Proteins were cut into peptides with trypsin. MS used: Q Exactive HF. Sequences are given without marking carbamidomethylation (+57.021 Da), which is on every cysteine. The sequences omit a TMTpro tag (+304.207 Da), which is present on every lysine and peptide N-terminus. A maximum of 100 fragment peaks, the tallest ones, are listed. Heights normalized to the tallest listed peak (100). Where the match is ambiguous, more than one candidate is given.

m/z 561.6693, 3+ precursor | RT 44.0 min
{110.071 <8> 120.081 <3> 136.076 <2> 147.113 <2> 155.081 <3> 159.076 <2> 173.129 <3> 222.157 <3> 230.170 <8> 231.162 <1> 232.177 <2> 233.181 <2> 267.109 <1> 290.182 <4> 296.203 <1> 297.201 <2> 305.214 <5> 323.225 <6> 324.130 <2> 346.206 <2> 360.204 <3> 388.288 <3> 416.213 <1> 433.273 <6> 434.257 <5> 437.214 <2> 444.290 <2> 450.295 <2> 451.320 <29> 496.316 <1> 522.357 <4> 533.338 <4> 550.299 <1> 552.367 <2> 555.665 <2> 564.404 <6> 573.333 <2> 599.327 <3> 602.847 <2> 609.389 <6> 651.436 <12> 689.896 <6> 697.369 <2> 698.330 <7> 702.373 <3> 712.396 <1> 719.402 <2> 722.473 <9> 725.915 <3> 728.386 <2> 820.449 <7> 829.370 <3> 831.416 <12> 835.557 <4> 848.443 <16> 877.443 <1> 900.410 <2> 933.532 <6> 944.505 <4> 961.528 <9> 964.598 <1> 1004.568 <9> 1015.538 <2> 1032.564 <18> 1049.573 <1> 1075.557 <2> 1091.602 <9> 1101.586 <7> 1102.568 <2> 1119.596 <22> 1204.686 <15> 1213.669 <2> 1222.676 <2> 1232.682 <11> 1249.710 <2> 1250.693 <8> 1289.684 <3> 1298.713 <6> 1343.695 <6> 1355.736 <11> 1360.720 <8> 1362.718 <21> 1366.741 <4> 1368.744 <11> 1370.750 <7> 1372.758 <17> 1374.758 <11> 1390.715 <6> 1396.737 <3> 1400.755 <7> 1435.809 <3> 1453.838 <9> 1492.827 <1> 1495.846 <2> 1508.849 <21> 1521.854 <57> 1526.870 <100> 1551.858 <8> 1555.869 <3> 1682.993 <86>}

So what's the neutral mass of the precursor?
1681.986 Da [(m/z − 1.00728) × 3].

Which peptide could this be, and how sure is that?
REEELASLK
Confidence in the match: confident

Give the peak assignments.
231.162 b(1)++, 305.214 tag ion, 360.204 b(3)++, 416.213 b(4)-NH3++, 451.320 y(1), 555.665 prec-H2O+++, 564.404 y(2), 573.333 b(2)-NH3, 602.847 y(8)-H2O++, 651.436 y(3), 702.373 b(3)-NH3, 719.402 b(3), 722.473 y(4), 820.449 a(4), 831.416 b(4)-NH3, 835.557 y(5), 848.443 b(4), 933.532 a(5), 944.505 b(5)-NH3, 961.528 b(5), 964.598 y(6), 1004.568 a(6), 1015.538 b(6)-NH3, 1032.564 b(6), 1091.602 a(7), 1101.586 b(7)-H2O, 1102.568 b(7)-NH3, 1119.596 b(7), 1204.686 a(8), 1222.676 y(8), 1232.682 b(8), 1682.993 prec

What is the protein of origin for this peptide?
Adenylyltransferase and sulfurtransferase MOCS3 (Mocs3, A0ABK0L1R3), residues 111 to 119.

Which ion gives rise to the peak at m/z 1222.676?
The m/z 1222.676 peak is y(8), meaning the last 8 residues (EEELASLK), charge 1+.

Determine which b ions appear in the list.
b1, b3, b4, b5, b6, b7 and b8.

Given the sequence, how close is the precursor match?
The mass error is +0.1 ppm, as the calculated m/z is 561.6693.